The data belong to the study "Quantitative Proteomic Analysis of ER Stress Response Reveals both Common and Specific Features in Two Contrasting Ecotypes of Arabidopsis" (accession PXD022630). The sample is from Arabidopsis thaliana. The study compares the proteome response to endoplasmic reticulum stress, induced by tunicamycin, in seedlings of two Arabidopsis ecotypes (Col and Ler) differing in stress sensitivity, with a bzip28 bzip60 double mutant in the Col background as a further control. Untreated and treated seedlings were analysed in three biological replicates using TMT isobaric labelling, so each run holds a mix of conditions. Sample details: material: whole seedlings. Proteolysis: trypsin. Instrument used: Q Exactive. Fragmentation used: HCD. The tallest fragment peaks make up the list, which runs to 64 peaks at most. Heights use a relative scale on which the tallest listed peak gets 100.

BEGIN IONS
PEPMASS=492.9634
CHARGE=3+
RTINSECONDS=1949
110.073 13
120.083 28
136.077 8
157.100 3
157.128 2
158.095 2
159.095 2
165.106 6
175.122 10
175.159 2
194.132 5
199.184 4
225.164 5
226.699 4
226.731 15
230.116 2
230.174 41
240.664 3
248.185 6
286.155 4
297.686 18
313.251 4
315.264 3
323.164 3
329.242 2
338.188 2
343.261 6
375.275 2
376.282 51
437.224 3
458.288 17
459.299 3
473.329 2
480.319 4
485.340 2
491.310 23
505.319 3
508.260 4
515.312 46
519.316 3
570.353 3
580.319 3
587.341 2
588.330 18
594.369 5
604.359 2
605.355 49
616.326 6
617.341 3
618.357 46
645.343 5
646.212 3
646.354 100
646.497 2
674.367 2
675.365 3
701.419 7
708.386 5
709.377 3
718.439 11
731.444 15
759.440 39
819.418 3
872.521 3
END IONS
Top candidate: (tmt)-LN(deam)GMLLNDK(tmt) (near certain)
Mods: a TMT 6/10/11-plex tag on the N-terminus, deamidation on N2 and a TMT 6/10/11-plex tag on K9; Elemental formula: C59[13C]8H115N13[15N]2O19S; Matched intensity: 68%; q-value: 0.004; Precursor neutral mass: 1475.868 Da
Marked peaks: [(376.282, "y1+ +K(tmt)"), (491.310, "y2+ +D"), (605.355, "y3+ +N"), (718.439, "y4+ +L"), (343.261, "b1+ +(tmt)-L"), (458.288, "b2+ +N(deam)"), (515.312, "b3+ +G"), (646.354, "b4+ +M"), (759.440, "b5+ +L"), (872.521, "b6+ +L"), (587.341, "y3-H2O+"), (588.330, "y3-NH3+"), (701.419, "y4-NH3+"), (315.264, "a1+"), (618.357, "a4+"), (731.444, "a5+"), (230.174, "cleaved tag"), (459.299, "b2+ iso1")]